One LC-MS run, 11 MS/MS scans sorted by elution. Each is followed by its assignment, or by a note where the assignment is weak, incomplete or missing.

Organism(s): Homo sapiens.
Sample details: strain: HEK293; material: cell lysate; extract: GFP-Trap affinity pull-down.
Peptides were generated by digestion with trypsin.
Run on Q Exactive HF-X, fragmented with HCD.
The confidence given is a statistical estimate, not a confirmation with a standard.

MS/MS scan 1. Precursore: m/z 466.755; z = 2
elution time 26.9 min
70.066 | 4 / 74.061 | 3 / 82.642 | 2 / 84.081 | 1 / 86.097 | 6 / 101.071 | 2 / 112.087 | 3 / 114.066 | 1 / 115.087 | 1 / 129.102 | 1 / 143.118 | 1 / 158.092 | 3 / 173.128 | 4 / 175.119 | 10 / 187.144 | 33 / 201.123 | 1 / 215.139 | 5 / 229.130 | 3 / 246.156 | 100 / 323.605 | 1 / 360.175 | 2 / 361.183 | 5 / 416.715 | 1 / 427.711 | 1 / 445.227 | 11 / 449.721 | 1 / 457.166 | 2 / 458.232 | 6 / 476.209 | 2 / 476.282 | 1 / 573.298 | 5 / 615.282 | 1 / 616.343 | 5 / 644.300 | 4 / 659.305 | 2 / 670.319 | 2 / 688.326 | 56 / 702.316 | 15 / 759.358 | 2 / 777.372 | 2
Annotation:
* 84.081 = Imm-K-NH3
* 129.102 = y1-H2O
* 201.123 = y2-NH3
* 458.232 = b4
Rank 1: KEAEEKAK
Certainty: 60%
Runners-up: something else - 40%

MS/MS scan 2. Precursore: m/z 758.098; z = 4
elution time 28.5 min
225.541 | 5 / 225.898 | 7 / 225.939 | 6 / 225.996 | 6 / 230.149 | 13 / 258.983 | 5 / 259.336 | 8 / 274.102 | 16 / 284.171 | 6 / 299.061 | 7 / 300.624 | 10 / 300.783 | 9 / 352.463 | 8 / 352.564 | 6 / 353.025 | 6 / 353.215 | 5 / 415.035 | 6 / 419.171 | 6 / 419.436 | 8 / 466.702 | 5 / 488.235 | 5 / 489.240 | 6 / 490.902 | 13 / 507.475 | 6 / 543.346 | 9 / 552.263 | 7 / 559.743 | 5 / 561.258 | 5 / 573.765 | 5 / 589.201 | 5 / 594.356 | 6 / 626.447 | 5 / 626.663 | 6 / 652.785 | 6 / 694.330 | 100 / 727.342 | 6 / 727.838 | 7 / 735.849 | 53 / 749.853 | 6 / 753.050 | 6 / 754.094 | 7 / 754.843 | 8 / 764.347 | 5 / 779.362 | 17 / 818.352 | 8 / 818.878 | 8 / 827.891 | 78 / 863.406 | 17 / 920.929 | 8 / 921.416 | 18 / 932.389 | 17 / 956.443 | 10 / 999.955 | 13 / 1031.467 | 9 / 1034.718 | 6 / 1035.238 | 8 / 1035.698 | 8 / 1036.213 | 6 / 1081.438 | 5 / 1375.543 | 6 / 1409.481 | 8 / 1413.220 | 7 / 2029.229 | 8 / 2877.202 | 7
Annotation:
* 230.149 = b2
* 274.102 = int. SAD
* 284.171 = y2
* 466.702 = b8²⁺
* 490.902 = y13³⁺
* 552.263 = y15³⁺
* 559.743 = b10²⁺
* 561.258 = b5
* 652.785 = b12²⁺
* 727.342 = y13-NH3²⁺
* 727.838 = y13-NH3²⁺ M+1
* 735.849 = y13²⁺
* 779.362 = y14²⁺
* 818.352 = b7
* 818.878 = y15-H2O²⁺
* 827.891 = y15²⁺
* 863.406 = y16²⁺
* 920.929 = y17²⁺
* 932.389 = b8
* 956.443 = y18²⁺
* 999.955 = y19²⁺
* 1031.467 = b9
Rank 1: TKTDDQENVSADAPSPAQENGEKGEFHK
Certainty: 90%
Runners-up: none
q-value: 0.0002

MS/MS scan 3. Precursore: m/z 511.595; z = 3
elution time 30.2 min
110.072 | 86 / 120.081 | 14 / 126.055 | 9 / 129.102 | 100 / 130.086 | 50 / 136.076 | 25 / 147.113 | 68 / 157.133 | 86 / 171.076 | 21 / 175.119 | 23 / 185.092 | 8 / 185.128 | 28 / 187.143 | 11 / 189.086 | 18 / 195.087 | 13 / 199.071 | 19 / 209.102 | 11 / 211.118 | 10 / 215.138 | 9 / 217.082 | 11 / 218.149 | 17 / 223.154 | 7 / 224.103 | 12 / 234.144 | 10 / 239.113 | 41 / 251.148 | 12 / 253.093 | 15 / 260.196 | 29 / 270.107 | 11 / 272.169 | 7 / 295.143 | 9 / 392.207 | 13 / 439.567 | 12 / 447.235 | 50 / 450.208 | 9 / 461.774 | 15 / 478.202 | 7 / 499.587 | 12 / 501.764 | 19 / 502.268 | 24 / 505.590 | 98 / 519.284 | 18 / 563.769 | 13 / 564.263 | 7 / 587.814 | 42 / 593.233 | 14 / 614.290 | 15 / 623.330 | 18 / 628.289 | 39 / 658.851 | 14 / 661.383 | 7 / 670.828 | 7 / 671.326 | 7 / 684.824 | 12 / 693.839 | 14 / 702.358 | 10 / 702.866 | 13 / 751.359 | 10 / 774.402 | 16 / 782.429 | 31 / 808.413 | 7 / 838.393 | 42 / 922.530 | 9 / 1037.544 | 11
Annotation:
* 110.072 = Imm-H
* 129.102 = y1-H2O
* 130.086 = y1-NH3
* 136.076 = Imm-Y
* 147.113 = y1
* 187.143 = int. TL-CO
* 189.086 = a2
* 199.071 = b2-H2O
* 209.102 = int. AH
* 215.138 = int. TL
* 217.082 = b2
* 253.093 = int. HD
* 260.196 = y2
* 270.107 = b3-H2O
* 439.567 = y11³⁺
* 461.774 = y7²⁺
* 478.202 = b5-H2O
* 505.590 = parent-H2O³⁺
* 519.284 = y8²⁺
* 563.769 = b10-H2O²⁺
* 564.263 = b10-NH3²⁺
* 587.814 = y9²⁺
* 593.233 = b6-H2O
* 623.330 = y10²⁺
* 628.289 = b11-H2O²⁺
* 658.851 = y11²⁺
* 684.824 = b12-H2O²⁺
* 693.839 = b12²⁺
* 702.358 = y12²⁺
* 702.866 = y12²⁺ M+1
* 922.530 = y7
Rank 1: ESAAHDYTLRELK
Certainty: 99%
Runners-up: none
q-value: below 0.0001

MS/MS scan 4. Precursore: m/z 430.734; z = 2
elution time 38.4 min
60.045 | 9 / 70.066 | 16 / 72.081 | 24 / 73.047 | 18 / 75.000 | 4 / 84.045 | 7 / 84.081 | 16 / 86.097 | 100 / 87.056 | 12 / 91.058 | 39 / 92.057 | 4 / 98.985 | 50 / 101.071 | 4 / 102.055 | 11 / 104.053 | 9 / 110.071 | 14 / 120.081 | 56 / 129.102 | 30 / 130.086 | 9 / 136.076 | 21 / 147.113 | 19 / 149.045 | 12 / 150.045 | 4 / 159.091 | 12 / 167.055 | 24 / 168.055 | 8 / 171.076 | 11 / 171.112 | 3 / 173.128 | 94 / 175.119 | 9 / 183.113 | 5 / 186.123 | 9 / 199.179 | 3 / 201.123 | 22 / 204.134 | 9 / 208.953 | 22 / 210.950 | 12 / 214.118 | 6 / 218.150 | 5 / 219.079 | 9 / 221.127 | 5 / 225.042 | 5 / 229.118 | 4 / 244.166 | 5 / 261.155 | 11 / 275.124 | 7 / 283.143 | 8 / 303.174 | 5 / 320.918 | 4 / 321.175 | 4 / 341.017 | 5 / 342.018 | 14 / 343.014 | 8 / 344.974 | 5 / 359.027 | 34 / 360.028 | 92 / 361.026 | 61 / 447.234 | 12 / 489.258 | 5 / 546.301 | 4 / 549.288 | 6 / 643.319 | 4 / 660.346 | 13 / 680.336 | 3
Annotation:
* 60.045 = a1
* 72.081 = Imm-V
* 84.081 = Imm-K-NH3
* 86.097 = Imm-L/I
* 87.056 = Imm-N
* 129.102 = y1-H2O
* 130.086 = y1-NH3
* 147.113 = y1
* 159.091 = Imm-W
* 173.128 = a2
* 183.113 = b2-H2O
* 201.123 = b2
* 261.155 = y2
* 447.234 = y3
* 546.301 = y4
* 643.319 = y5-NH3
* 660.346 = y5
Rank 1: SLNVWNK
Certainty: 99%
Runners-up: none
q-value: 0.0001

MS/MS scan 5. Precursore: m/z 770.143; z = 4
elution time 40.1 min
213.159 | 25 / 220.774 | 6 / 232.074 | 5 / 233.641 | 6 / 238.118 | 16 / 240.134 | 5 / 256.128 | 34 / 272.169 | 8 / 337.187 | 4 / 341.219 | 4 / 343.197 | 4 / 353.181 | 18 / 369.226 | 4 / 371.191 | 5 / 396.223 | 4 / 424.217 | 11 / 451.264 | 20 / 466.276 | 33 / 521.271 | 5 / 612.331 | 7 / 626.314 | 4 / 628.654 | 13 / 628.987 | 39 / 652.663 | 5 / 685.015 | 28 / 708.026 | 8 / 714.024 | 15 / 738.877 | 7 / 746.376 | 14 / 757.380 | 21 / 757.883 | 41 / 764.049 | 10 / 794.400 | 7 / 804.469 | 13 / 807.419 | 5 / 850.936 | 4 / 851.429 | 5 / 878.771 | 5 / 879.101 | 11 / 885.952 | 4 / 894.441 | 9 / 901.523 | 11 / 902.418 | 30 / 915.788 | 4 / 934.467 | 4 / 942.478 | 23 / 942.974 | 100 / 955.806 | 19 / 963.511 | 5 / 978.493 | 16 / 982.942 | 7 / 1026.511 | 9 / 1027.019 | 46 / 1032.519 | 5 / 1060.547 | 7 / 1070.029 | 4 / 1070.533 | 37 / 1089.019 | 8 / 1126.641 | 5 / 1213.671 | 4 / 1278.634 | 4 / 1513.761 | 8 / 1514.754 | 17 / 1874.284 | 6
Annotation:
* 213.159 = b2
* 233.641 = y4²⁺
* 272.169 = y2
* 369.226 = y3
* 451.264 = y9²⁺
* 466.276 = y4
* 804.469 = y8
* 878.771 = y28³⁺
* 879.101 = y28³⁺ M+1
* 901.523 = y9
* 955.806 = y30³⁺
* 963.511 = y20²⁺
* 1060.547 = y22²⁺
* 1089.019 = b23²⁺
* 1126.641 = y12
* 1213.671 = y13
Rank 1: LVCQGSEGALGHGVGPHQHSGPAPPAAVPPPR
Certainty: 90%
Runners-up: none
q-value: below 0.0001
Further peaks fit a co-eluting peptide: APSPAPSSVPLGSEKPSNVSQDR (3+, m/z 769.72): b3 256.128, b4 353.181, b5 424.217, b6 521.271, b9 794.400, y14 1513.761

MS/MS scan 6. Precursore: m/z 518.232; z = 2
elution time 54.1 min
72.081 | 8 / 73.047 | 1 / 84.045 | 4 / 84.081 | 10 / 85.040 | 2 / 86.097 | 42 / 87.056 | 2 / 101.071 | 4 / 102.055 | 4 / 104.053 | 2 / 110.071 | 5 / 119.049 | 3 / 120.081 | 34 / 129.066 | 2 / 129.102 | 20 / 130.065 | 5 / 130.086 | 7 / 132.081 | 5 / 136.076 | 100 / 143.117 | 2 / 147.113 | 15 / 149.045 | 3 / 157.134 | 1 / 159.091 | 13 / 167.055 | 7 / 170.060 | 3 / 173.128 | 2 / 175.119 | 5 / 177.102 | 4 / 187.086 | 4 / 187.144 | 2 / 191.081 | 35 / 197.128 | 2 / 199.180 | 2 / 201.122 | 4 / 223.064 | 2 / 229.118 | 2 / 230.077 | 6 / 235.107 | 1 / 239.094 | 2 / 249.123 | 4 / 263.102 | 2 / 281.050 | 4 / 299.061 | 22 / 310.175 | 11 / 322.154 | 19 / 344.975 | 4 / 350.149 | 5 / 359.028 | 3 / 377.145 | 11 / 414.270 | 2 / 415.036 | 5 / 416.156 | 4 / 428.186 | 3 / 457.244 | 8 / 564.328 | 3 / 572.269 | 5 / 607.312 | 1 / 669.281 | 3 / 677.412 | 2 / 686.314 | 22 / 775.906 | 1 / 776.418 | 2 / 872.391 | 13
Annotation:
* 84.081 = Imm-K-NH3
* 87.056 = Imm-N
* 120.081 = Imm-F
* 129.102 = y1-H2O
* 130.086 = y1-NH3
* 136.076 = Imm-Y
* 147.113 = y1
* 159.091 = Imm-W
* 230.077 = int. ND
* 235.107 = int. DF-CO
* 263.102 = int. DF
* 310.175 = y2
* 322.154 = a2
* 350.149 = b2
* 377.145 = int. NDF
* 416.156 = int. WND
* 428.186 = y6-NH3²⁺
* 457.244 = y3
* 572.269 = y4
* 669.281 = y5-NH3
* 686.314 = y5
* 872.391 = y6
Rank 1: YWNDFYK
Certainty: 99%
Runners-up: none
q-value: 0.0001

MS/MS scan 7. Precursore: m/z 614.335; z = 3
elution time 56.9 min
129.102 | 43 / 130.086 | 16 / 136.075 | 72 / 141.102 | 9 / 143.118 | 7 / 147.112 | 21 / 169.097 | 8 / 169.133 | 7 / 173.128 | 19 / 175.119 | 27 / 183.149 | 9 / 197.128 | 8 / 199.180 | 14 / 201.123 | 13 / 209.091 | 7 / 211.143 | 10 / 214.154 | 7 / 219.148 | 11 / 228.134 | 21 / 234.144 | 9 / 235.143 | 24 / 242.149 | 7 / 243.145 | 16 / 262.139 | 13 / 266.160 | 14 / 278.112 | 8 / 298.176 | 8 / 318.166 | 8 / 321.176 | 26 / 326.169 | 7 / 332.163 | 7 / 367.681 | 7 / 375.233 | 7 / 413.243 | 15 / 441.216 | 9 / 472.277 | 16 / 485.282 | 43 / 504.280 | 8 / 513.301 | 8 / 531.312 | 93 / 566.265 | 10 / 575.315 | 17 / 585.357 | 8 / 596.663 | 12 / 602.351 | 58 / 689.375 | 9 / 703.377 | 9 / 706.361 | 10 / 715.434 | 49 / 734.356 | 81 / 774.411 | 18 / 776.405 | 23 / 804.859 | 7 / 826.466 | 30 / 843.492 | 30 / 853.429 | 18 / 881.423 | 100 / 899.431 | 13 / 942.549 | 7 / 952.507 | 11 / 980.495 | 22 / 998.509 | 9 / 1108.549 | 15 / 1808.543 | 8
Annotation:
* 129.102 = y1-H2O
* 130.086 = y1-NH3
* 141.102 = int. PA-CO
* 147.112 = y1
* 169.097 = int. PA
* 173.128 = int. LS-CO
* 183.149 = int. PL-CO
* 201.123 = int. LS
* 209.091 = b2-H2O
* 211.143 = int. PL
* 214.154 = int. QL-CO
* 228.134 = int. VQ
* 234.144 = y2
* 242.149 = int. QL
* 266.160 = y5²⁺
* 298.176 = int. PLS
* 321.176 = y3
* 332.163 = b7-H2O²⁺
* 367.681 = b8-H2O²⁺
* 413.243 = y8-H2O²⁺
* 441.216 = b9-H2O²⁺
* 513.301 = y5-H2O
* 531.312 = y5
* 566.265 = b6-H2O
* 602.351 = y6
* 715.434 = y7
* 734.356 = b8-H2O
* 826.466 = y8-NH3
* 843.492 = y8
* 881.423 = b9-H2O
* 899.431 = b9
* 980.495 = b10-H2O
* 998.509 = b10
* 1108.549 = b11-H2O
Rank 1: EPGGRSPAFVQLAPLSSK
Certainty: 90%
Runners-up: none
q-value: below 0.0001

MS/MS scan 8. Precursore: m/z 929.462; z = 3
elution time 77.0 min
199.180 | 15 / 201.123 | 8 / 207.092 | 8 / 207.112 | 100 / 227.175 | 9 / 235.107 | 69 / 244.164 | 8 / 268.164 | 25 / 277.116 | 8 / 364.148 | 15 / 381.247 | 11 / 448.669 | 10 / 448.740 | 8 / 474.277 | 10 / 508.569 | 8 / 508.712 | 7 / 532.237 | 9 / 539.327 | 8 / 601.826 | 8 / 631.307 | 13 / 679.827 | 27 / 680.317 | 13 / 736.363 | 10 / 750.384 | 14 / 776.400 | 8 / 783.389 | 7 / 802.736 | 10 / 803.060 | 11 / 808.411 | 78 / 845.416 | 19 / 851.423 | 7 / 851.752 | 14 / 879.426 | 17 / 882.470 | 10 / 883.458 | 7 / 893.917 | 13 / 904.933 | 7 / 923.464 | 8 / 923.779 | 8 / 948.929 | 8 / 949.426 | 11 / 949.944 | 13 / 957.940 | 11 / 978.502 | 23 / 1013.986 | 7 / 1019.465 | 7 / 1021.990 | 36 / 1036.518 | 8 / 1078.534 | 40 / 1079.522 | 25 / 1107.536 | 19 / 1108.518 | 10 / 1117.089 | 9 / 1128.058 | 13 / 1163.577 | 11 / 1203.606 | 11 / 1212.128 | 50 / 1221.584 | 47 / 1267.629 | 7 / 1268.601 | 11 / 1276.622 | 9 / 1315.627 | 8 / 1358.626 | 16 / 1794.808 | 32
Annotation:
* 207.112 = a2
* 235.107 = b2
* 268.164 = int. PAV
* 277.116 = int. FE
* 364.148 = b3
* 381.247 = int. PAVL
* 474.277 = y3
* 532.237 = b5
* 631.307 = b6
* 679.827 = y10²⁺
* 736.363 = y11²⁺
* 750.384 = y5
* 783.389 = b14²⁺
* 808.411 = y20³⁺
* 851.423 = y21³⁺
* 851.752 = y21³⁺ M+1
* 879.426 = y6
* 893.917 = y14²⁺
* 904.933 = b16²⁺
* 923.464 = parent-H2O³⁺
* 923.779 = parent-NH3³⁺
* 948.929 = y15-H2O²⁺
* 949.426 = y15-NH3²⁺
* 957.940 = y15²⁺
* 978.502 = y7
* 1021.990 = y16²⁺
* 1078.534 = y17²⁺
* 1107.536 = y8
* 1128.058 = y18²⁺
* 1163.577 = y19²⁺
* 1203.606 = y20-NH3²⁺
* 1212.128 = y20²⁺
* 1221.584 = y9
* 1267.629 = y21-H2O²⁺
* 1276.622 = y21²⁺
* 1315.627 = b12
* 1358.626 = y10
Rank 1: SFEPAVLKQGEEIHNEVEFEWLR
Certainty: 99%
Runners-up: none
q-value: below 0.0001

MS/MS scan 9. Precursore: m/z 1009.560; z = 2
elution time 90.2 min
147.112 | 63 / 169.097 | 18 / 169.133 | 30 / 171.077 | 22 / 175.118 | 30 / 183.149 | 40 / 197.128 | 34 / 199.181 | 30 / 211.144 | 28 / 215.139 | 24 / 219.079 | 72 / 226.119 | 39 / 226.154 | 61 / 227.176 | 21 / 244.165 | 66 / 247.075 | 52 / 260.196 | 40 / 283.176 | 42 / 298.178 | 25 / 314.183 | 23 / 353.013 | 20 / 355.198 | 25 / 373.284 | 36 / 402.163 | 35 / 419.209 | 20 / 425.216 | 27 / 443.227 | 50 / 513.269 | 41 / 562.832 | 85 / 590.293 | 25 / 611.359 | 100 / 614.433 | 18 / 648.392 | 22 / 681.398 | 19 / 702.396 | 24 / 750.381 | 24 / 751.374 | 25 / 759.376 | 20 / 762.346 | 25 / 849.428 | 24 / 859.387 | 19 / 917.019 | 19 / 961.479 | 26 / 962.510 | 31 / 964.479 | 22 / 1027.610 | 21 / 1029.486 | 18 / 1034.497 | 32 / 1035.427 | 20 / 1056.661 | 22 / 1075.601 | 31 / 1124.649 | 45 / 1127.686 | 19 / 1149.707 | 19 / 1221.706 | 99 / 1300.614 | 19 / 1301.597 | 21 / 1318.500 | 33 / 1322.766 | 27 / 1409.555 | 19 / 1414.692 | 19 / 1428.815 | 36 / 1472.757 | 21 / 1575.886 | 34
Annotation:
* 147.112 = y1
* 260.196 = y2
* 314.183 = b3
* 373.284 = y3
* 425.216 = b4-H2O
* 443.227 = b4
* 590.293 = b5
* 614.433 = y5
* 750.381 = b14-H2O²⁺
* 762.346 = b7
* 917.019 = y16²⁺
* 1056.661 = y9
* 1428.815 = y13
* 1575.886 = y14
Rank 1: ANKEFGDSLSLEILQIIK
Certainty: 99%
Runners-up: none
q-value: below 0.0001

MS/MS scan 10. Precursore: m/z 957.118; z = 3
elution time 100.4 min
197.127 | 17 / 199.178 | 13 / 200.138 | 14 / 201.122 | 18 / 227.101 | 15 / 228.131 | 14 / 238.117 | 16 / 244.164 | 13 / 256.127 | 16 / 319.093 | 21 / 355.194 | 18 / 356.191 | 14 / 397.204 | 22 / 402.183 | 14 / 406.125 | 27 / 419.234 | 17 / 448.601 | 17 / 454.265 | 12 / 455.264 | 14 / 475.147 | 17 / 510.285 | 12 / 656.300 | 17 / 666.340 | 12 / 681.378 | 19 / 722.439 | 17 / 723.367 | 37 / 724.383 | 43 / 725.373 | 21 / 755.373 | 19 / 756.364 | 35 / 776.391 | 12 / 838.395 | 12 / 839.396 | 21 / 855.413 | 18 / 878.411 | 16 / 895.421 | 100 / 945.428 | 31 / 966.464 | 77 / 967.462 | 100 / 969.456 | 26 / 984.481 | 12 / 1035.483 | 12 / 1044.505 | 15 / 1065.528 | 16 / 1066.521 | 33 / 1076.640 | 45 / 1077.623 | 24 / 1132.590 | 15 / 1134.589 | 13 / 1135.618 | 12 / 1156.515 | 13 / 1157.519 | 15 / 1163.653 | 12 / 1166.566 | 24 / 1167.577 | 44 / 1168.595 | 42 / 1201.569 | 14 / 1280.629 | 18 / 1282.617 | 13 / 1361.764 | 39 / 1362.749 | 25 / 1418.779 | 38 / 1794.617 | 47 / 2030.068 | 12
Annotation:
* 319.093 = b2
* 397.204 = y3
* 406.125 = b3
* 475.147 = b4-H2O
* 510.285 = y4
* 681.378 = y13²⁺
* 722.439 = y6
* 1076.640 = y10
* 1163.653 = y11
* 1361.764 = y13
* 1418.779 = y14
Rank 1: (ac)-M(ox)ESSSSSNSYFSVGPTSPSAVVLLYSK
Certainty: 90%
Runners-up: none
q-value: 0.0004

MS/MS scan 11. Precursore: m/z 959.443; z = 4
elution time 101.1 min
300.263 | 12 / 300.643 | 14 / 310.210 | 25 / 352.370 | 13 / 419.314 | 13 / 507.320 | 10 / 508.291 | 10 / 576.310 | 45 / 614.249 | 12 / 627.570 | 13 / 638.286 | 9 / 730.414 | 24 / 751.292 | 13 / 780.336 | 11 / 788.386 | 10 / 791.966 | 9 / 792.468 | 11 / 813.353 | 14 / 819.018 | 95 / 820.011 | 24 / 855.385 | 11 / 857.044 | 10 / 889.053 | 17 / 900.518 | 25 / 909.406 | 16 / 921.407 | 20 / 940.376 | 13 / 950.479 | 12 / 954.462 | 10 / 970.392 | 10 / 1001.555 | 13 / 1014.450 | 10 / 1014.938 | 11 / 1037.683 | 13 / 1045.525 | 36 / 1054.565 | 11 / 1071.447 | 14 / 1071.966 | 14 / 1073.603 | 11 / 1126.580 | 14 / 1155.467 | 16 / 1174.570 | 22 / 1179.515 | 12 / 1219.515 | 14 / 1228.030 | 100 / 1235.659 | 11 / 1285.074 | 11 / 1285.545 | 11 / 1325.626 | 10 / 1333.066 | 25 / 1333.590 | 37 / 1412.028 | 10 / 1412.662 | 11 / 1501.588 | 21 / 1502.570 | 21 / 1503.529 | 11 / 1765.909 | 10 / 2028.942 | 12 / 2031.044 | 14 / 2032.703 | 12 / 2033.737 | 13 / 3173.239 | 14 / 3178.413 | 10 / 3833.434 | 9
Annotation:
* 730.414 = y6
* 780.336 = b13²⁺
* 900.518 = y8
* 970.392 = b8
* 1001.555 = y9
* 1155.467 = b10
* 1235.659 = y11
Rank 1: FHNQQDAENAFQEFVESQSTDFYATGINQLISR
Certainty: 60%
Runners-up: something else - 40%